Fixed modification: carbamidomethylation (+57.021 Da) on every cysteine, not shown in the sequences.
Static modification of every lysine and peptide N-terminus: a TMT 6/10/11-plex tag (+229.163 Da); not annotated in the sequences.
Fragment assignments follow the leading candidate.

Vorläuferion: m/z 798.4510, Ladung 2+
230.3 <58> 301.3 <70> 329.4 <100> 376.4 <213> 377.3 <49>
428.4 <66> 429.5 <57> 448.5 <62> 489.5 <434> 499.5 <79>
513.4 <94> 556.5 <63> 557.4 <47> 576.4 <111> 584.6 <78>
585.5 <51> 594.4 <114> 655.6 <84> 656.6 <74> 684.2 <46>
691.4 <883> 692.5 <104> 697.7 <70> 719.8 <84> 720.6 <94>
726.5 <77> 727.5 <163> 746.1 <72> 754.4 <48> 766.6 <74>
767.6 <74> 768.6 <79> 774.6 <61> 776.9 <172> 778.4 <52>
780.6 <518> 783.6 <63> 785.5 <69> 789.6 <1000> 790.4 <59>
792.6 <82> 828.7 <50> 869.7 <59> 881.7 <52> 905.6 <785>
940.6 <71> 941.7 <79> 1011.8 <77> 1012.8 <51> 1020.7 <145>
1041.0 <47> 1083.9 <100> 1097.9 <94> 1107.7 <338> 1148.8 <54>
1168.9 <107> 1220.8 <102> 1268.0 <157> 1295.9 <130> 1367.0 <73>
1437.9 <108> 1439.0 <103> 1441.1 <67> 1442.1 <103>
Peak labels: y1 = 376.4; y2 = 489.5; y6 = 905.6; y7 = 1020.7; y8 = 1148.8; y9 = 1295.9; b1 = 301.3; b2 = 448.5; b3 = 576.4; b5 = 792.6; b8 = 1107.7; b9 = 1220.8; b5-H2O = 774.6; b4 or y4 = 691.4; parent-H2O++ = 789.6; y1 13C = 377.3
What it could be:
- AFQN[Deamidated]TLSDLK - 95%
PTMs: deamidation on N4; Molecular formula: C66[13C]8H120N14[15N]2O22; Calculated mass: 1594.8972 Da; Precursor mass error: -6.1 ppm; Explained intensity: 51%; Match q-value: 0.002; Measured neutral mass: 1594.887 Da; Residues whose order the peaks leave open: L6-D8

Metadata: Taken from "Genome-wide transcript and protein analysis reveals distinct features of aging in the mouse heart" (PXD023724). Biological source: Mus musculus. Cross-sectional aging study of hearts from genetically diverse Diversity Outbred mice at 6, 12 and 18 months of age, combining transcriptome and TMT proteome data to find age-related changes and genetic loci modulating them. Ten mice of mixed age and sex were labelled per TMT 10-plex batch, and each batch was fractionated. Recorded for this sample: strain: Diversity Outbred; material: heart; mixed in run: 10 mice of ages 6, 12 and 18 months, both sexes. Peptides were generated by digestion with trypsin. Spectra from Orbitrap Fusion, fragmentation method CID. Expect fragment mass errors of up to 0.5 m/z.